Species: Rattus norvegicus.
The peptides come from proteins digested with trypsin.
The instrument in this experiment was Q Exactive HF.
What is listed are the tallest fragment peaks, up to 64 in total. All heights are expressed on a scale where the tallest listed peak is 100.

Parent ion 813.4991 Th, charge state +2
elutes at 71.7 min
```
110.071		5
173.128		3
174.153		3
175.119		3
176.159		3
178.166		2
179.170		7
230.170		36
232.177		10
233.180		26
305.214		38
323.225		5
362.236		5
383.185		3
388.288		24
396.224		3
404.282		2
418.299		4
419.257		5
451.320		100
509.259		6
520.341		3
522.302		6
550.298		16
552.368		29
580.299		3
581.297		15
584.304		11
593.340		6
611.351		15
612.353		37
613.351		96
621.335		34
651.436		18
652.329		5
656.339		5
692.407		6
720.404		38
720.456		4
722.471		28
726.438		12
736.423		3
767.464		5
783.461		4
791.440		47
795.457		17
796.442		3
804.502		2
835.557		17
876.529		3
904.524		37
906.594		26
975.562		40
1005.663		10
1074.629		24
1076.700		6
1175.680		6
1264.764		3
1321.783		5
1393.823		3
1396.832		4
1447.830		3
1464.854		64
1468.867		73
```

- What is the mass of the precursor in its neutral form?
  The neutral mass is 1624.984 Da, from (m/z − 1.00728) × 2.

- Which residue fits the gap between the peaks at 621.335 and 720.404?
  Gap: 99.069 | Match: valine (V) | Residue mass: 99.068

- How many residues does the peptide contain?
  The peptide has 11 residues.

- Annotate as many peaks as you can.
  451.320: y(1); 552.368: y(2); 651.436: y(3); 722.471: y(4); 835.557: y(5); 906.594: y(6); 1005.663: y(7); 1076.700: y(8); 1264.764: y(10); 362.236: b(1); 419.257: b(2); 550.298: b(3); 621.335: b(4); 720.404: b(5); 791.440: b(6); 904.524: b(7); 975.562: b(8); 1074.629: b(9); 1175.680: b(10); 522.302: a(3); 593.340: a(4); 692.407: a(5); 876.529: a(7); 305.214: intact tag

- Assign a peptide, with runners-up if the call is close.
  (+304.21)-GGMAVALAVTK(+304.21) 99%

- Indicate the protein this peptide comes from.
  Ro60, Y RNA binding protein (Ro60, A0ABK0LK12), residues 181 to 191.

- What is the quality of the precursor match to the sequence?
  Expected m/z 813.4988; deviation +0.3 ppm.

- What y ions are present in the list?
  y1, y2, y3, y4, y5, y6, y7, y8 and y10.

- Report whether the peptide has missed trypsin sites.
  None were missed.